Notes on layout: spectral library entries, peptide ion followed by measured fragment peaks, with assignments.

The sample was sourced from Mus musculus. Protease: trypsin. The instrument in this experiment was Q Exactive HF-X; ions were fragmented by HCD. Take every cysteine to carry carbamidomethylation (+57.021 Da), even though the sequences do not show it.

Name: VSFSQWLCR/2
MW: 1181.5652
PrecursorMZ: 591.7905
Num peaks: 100
101.072 4 immonium Q
102.055 2
103.054 2
105.066 3
120.081 100 immonium F
129.103 10
133.043 5 immonium C(cam)
136.076 2
147.113 2
158.092 3 y1-NH3
159.092 2 immonium W
159.113 7 a2
165.102 4
175.119 10 y1
178.065 2
185.165 4
187.108 8 b2
198.088 1
199.181 2
200.140 2
207.113 7
213.160 9
215.114 2
215.139 10
216.098 5
217.098 1
219.149 5
226.119 2
228.135 3
232.140 8
233.166 3
235.108 5
243.134 7
244.130 5
247.144 8
261.160 2
267.149 8
289.097 5
295.144 3
303.932 4
308.108 2
316.167 5 b3-H2O
326.138 3
335.149 6 y2
341.219 3
343.197 7
345.156 2
346.156 2
348.686 2
358.169 2
360.228 10
363.181 10
372.685 2
373.175 2 y5-NH3++
377.230 3
380.182 4
399.675 3
399.741 5
436.165 2
443.262 2
448.235 9 y3
455.174 2
469.313 1
471.253 3
473.217 1
474.216 5
486.257 3
489.736 1 y7-H2O++
491.240 16
501.306 2
556.348 2
582.292 3
583.286 3
600.296 7
634.321 15
651.269 32
668.363 3
685.389 4
695.371 2
696.359 5
708.880 2
713.384 20
745.358 2
762.368 8 y5
798.338 24
809.441 2
815.434 1
826.467 7
843.432 1
849.403 22 y6
860.454 4
861.450 5
945.407 28
946.409 35
973.540 2
974.536 3
996.471 12 y7
1058.502 2
1059.492 3
1083.504 11 y8
Est. probability: 0.99

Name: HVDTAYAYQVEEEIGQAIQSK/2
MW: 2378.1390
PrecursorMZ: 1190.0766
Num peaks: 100
101.071 6 immonium Q
110.072 44 immonium H
120.081 16
129.103 8 y1-H2O
132.226 12
132.281 13
132.337 9
132.348 5
147.113 10 y1
164.118 5
209.140 82 a2
234.145 29 y2
237.135 100 b2
257.126 7 internal GQA
278.156 5
303.921 22
313.188 6 internal QAI
334.151 22 b3-H2O
344.193 23 y3-H2O
345.175 24 y3-NH3
352.162 38 b3
362.203 57 y3
435.203 9 b4-H2O
453.211 19 b4
475.288 38 y4
480.220 5
496.254 9 a5
501.183 5
506.233 26 b5-H2O
524.247 57 b5
546.325 44 y5
572.224 10
639.271 7
643.267 12
644.262 5
659.314 17 a6
669.302 7 b6-H2O
674.386 11 y6
687.310 67 b6
730.359 12
731.406 84 y7
740.338 8 b7-H2O
753.304 7
756.349 6
757.343 6
758.346 78 b7
758.487 5
768.341 6 b13++
768.840 10 b13++ isotope
825.379 7
844.495 31 y8
845.487 8
868.336 7
876.418 4
893.428 9
904.435 14
921.406 58 b8
934.937 9
944.433 6 b17-NH3++
952.938 17 b17++
967.413 11
973.530 20 y9
1049.470 45 b9
1051.487 8
1052.510 6
1066.481 6
1067.481 6
1102.579 22 y10
1130.550 5
1148.538 48 b10
1157.563 15
1164.896 13
1165.219 16
1165.565 15
1172.571 10
1179.562 16
1180.581 11
1181.080 27 precursor-H2O++
1181.576 50 precursor-NH3++
1182.060 37
1224.597 6
1231.616 42 y11
1277.591 22 b11
1330.681 32 y12
1393.668 5
1406.624 15 b12
1440.729 6 y13-H2O
1441.737 11 y13-NH3
1458.744 24 y13
1535.676 23 b13
1621.804 31 y14
1623.841 9
1648.741 21 b14
1692.835 28 y15
1693.863 14
1821.822 14
1833.852 7 b16
1855.906 10 y16
1857.902 7
2143.030 6 y19
Est. probability: 0.99

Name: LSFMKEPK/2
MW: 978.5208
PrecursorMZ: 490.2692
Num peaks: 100
101.071 12
102.056 21 immonium E
104.053 5 immonium M
110.072 36
112.051 6
120.081 100 immonium F
129.066 5
129.102 73 y1-H2O
130.087 16 y1-NH3
131.081 12
136.062 35
136.076 35
141.103 8
143.118 11
147.113 33 y1
152.057 32
155.118 6
159.077 9
159.092 10
169.098 7
171.077 6
171.113 6
173.129 23 a2
175.119 26
181.061 7
183.113 6 b2-H2O
185.057 5
199.071 14
200.140 17
201.124 18 b2
207.113 10
214.118 5
216.098 32
216.379 7
216.535 7
216.558 9
226.083 12
226.119 8
226.156 8 y2-H2O
228.136 7
234.146 28
243.134 8
244.094 21
244.165 45 y2
249.160 6
258.145 6
262.120 8
288.039 7
297.157 10
303.915 7
303.955 5
306.049 12
330.180 8 b3-H2O
345.177 11
355.200 11 y3-H2O
357.109 8
363.188 10
379.210 7
386.016 9
390.209 19 y6++
391.162 5
400.268 9
411.218 10
412.699 6
419.723 6
433.726 29 y7++
438.712 6
468.247 8
469.241 5
473.714 8
476.276 13
500.049 8
501.305 10 y4
536.253 9 internal FMKE
567.802 6
573.290 5
590.317 29
595.829 14
615.290 5
616.314 21
616.826 9
623.280 16
632.346 18 y5
672.311 13
673.315 27
674.404 13
677.364 9
701.374 9
736.364 13 b6
737.382 52
742.453 5
779.415 23 y6
786.362 6
820.381 16
824.396 10
866.440 30 y7
867.455 12
876.414 27
887.498 6
935.484 20
Est. probability: 0.99